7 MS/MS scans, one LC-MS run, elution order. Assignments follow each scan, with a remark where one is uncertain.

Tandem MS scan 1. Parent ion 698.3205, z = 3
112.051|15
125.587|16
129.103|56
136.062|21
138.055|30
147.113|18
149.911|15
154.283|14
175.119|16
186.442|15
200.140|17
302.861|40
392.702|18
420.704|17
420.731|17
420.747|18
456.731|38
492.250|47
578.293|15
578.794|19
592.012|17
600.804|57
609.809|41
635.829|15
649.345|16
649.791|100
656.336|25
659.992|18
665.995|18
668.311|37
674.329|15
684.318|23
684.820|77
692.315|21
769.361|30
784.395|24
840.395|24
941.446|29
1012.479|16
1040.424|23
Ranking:
- KQQEAAQQAATATAS[Phospho]EHSR (prob. 75%)
- KQQEAAQQAATATASEHS[Phospho]R (prob. 20%)
The doubt is over which residue is modified.
Fragment assignments for the leading candidate: y1+ 175.119, b7++ 392.702, y8-H3PO4++ 420.704, b8++ 456.731, b9++ 492.250, b11++ 578.293, b11++ M+1 578.794, b6+ 656.336, y6-H3PO4+ 668.311, p-H2O+++ 692.315, y7-H3PO4+ 769.361, b7+ 784.395, y8-H3PO4+ 840.395, y9-H3PO4+ 941.446, y10-H3PO4+ 1012.479

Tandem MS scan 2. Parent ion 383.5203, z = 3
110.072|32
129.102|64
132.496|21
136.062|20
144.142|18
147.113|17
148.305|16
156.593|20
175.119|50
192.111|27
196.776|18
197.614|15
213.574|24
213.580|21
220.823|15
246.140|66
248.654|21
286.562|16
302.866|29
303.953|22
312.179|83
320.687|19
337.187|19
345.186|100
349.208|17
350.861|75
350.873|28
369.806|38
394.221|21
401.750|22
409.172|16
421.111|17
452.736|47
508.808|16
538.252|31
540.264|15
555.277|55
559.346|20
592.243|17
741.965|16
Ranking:
- KELS[Phospho]DIAHR (prob. 45%)
Fragment assignments: H immonium 110.072, y2++ 156.593, y1+ 175.119, y3++ 192.111, y4++ 248.654, y2+ 312.179, p-H3PO4+++ 350.861, b5-H3PO4+ 555.277

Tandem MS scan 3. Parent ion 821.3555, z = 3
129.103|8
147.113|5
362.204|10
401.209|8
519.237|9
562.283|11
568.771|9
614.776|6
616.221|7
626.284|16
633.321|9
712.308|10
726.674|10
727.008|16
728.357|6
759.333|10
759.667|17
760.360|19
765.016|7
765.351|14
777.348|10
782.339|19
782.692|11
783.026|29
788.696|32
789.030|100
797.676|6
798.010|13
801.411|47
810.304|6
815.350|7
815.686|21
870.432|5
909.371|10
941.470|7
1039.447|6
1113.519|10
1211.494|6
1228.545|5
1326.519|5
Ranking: no confident match

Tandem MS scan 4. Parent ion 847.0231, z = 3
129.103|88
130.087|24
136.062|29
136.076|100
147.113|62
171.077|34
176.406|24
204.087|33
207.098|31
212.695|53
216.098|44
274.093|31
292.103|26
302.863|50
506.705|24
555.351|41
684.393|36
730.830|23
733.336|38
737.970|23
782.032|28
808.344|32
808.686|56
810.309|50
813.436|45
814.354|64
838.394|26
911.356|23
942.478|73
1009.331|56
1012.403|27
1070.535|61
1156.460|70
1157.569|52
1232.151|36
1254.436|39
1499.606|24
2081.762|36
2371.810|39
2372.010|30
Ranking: none found

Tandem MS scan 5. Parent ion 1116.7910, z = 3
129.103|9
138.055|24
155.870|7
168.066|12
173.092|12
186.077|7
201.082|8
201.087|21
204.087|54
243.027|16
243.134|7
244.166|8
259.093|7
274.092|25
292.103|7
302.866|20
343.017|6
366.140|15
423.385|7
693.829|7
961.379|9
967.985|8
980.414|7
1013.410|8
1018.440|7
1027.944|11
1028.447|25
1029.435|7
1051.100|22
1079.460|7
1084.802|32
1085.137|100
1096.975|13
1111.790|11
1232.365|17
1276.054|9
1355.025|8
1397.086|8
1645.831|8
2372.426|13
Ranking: no confident match

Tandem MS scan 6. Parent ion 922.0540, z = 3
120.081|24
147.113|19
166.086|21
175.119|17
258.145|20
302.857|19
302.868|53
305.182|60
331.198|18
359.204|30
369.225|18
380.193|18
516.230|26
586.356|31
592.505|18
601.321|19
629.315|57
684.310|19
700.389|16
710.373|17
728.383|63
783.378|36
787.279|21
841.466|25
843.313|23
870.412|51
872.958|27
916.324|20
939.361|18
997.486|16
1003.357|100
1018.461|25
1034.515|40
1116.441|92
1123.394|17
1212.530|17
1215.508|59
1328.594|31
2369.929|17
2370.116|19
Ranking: none found

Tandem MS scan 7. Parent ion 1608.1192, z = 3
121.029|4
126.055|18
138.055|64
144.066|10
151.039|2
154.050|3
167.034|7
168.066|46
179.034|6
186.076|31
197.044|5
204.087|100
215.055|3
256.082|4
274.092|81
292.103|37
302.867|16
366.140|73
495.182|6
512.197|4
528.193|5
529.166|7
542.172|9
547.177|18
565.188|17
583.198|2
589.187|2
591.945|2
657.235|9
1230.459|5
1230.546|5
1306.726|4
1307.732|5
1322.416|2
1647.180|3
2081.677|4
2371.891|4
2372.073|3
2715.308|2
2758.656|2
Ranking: not identified

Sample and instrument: The sample originates from Homo sapiens. The sample: material: brain tissue, entorhinal cortex; clinical group: Alzheimer's disease (Braak stage III-IV); extract: Fe(III)-IMAC phosphopeptide enrichment. Enzyme: trypsin. Fragmentation by HCD; spectra measured on Q Exactive HF.